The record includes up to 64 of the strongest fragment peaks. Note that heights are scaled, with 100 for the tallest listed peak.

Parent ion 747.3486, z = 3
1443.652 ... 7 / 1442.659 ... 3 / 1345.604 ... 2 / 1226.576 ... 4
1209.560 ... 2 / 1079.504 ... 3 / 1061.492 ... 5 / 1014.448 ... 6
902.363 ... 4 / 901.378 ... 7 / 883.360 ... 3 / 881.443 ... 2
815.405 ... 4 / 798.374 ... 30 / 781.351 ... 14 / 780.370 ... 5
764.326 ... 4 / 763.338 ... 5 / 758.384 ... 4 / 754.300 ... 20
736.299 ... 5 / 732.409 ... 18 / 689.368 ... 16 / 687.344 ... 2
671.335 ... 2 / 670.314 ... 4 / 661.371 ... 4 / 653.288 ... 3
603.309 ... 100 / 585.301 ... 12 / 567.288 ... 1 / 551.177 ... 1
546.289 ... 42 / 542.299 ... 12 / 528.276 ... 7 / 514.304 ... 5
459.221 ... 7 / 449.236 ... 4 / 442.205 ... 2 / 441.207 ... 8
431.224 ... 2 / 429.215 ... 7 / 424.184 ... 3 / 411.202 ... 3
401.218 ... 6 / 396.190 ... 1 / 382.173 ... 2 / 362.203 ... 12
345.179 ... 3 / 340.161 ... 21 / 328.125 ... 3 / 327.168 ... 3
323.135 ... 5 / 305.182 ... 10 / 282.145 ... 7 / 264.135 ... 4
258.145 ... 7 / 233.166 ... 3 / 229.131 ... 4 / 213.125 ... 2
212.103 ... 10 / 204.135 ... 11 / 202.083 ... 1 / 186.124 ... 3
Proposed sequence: SGLSNPNQPPSFLFC[Trioxidation]GPSGTGK
Match confidence: good
Other possibilities: none in contention
Mods: trioxidation on C15 | Elemental formula: C96H146N26O34S | Precursor mass error: +1.1 ppm | Matched intensity: 82% | Cleavages seen: 16 of 21 | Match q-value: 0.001 | From protein: Clp R domain-containing protein (SMACR_08097, A0A8S8ZQW4)
Annotated peaks: [(186.12, "y2-H2O"), (202.08, "int SN"), (204.14, "y2"), (212.10, "int NP"), (258.15, "b3"), (264.14, "int PPS-H2O"), (282.15, "int PPS"), (305.18, "y3"), (327.17, "b4-H2O"), (340.16, "int PNQ"), (345.18, "b4"), (362.20, "y4"), (429.22, "int PPSF"), (431.22, "y5-H2O"), (441.21, "b5-H2O"), (449.24, "y5"), (459.22, "b5"), (528.28, "y6-H2O"), (542.30, "int PPSFL"), (546.29, "y6"), (585.30, "y7-H2O"), (603.31, "y7"), (653.29, "b7-NH3"), (670.31, "b7"), (689.37, "int PPSFLF"), (736.30, "y8-H2O"), (754.30, "y8"), (780.37, "b8-H2O"), (781.35, "b8-NH3"), (798.37, "b8"), (883.36, "y9-H2O"), (901.38, "y9"), (1014.45, "y10"), (1061.49, "b11-H2O"), (1079.50, "b11"), (1209.56, "b12-NH3"), (1226.58, "b12"), (1345.60, "y13"), (1442.66, "y14")]

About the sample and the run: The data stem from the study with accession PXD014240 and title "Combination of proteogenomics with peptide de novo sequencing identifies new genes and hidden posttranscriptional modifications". The sample derives from Sordaria macrospora. The peptides result from digestion with trypsin.